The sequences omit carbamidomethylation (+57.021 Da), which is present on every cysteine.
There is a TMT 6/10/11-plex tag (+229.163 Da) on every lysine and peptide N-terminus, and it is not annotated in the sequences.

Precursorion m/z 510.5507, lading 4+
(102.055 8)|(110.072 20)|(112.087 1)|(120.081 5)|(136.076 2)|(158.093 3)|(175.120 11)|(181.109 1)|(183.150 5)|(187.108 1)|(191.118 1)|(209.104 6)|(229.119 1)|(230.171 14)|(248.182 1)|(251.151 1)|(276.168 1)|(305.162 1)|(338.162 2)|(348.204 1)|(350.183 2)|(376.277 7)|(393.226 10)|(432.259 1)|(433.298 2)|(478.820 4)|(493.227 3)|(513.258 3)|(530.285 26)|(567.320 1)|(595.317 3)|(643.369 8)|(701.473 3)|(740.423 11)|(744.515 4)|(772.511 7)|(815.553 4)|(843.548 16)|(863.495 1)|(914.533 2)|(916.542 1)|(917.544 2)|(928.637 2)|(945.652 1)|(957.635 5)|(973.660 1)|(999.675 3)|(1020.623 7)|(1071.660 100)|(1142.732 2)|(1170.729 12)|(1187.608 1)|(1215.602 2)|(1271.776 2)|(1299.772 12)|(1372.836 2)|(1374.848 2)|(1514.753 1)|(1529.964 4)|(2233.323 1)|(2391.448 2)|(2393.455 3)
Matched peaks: {"y1 +R": 175.12, "y3 +AF": 393.23, "y4 +H": 530.29, "y5 +I": 643.37, "y6 +P": 740.42, "b2 +KN": 701.47, "b3 +A": 772.51, "b4 +A": 843.55, "b5(2+) +L": 478.82, "b6 +D": 1071.66, "b7 +V": 1170.73, "b8 +E": 1299.77, "y1-NH3": 158.09, "y2-NH3": 305.16, "y4-NH3": 513.26, "a3": 744.52, "a4": 815.55, "a7": 1142.73, "a8": 1271.78, "int HA-CO": 181.11, "int HA": 209.10, "int LD": 229.12, "int IH": 251.15, "int PIH": 348.20, "E immonium": 102.06, "H immonium": 110.07, "R-NH3 immonium": 112.09, "F immonium": 120.08, "tag ion": 230.17}
Best candidate: KNAALDVEPIHAFR (99%)
Molecular formula: C87[13C]8H153N23[15N]2O24
Error: +0.4 ppm
Backbone bonds with an ion: 11 of 13
Protein: Striatin-4 (STRN4, Q9NRL3)
Protein's organism: Homo sapiens
Measured neutral mass: 2038.174 Da

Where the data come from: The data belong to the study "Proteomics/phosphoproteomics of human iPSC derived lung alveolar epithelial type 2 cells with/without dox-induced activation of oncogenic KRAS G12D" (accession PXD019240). The sample originates from Homo sapiens. Recorded for this sample: strain: iPSC line with NKX2-1 GFP and SFTPC tdTomato reporters; material: iPSC-derived alveolar epithelial type 2 cells; genotype: doxycycline-inducible KRAS G12D in AAVS1; extract: whole proteome; tmt mix: doxycycline vs vehicle. The proteins had been digested by trypsin. The instrument used was Q Exactive HF-X. Fragment peaks have been charge-reduced to 1+ wherever their charge could be determined.